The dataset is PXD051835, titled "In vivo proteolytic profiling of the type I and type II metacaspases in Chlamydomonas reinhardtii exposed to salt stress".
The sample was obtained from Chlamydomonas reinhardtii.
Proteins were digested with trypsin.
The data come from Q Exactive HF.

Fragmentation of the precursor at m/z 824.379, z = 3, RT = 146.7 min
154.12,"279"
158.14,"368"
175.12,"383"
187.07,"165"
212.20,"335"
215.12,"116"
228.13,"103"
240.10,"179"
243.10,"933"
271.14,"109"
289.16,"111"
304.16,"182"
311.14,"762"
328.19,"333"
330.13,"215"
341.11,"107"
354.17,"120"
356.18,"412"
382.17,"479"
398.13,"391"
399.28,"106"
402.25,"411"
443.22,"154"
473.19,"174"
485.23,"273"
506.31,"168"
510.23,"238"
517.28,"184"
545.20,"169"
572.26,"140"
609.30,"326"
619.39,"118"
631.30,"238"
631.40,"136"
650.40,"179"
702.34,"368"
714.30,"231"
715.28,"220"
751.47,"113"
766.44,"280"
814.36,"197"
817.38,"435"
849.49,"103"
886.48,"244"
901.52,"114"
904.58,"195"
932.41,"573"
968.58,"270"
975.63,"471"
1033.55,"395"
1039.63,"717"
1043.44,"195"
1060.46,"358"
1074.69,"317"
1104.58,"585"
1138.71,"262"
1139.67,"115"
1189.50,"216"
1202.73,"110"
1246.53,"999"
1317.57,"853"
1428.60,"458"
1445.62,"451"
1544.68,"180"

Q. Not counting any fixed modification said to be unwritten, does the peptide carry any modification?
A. Affirmative: acetylation on the N-terminus.

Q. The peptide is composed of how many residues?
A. The peptide is 22 residues long.

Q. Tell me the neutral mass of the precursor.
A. Neutral mass: 2470.115 Da; formula: (m/z − 1.00728) × 3.

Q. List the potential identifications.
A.
1. [+42.0106]-AELEDDVLVQAGEQDDANDLNR [very high, 99%]

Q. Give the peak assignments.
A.
ion	m/z
y1	175.12
internal GE	187.07
internal VQ	228.13
b2	243.10
y2	289.16
a3	328.19
internal DDV	330.13
b3	356.18
y3	402.25
internal DDVL	443.22
internal LEDD	473.19
b4	485.23
y4	517.28
y6	702.34
y13-H2O^2	714.30
b6	715.28
b7	814.36
y7	817.38
y8	932.41
y9-NH3	1043.44
y9	1060.46
y10	1189.50
y11	1246.53
y12	1317.57
y13-NH3	1428.60
y13	1445.62
y14	1544.68

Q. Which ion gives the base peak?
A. That's y11 at m/z 1246.53, in other words the last 11 residues (GEQDDANDLNR), charge 1+.

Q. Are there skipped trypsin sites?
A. It has none.

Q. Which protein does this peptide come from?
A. TFIIS N-terminal domain-containing protein (CHLRE_10g441000v5, A0A2K3DAI6), residues 2 to 23.

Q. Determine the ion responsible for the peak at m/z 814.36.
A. Identity of m/z 814.36: b7 - the first 7 residues (AELEDDV), charge 1+.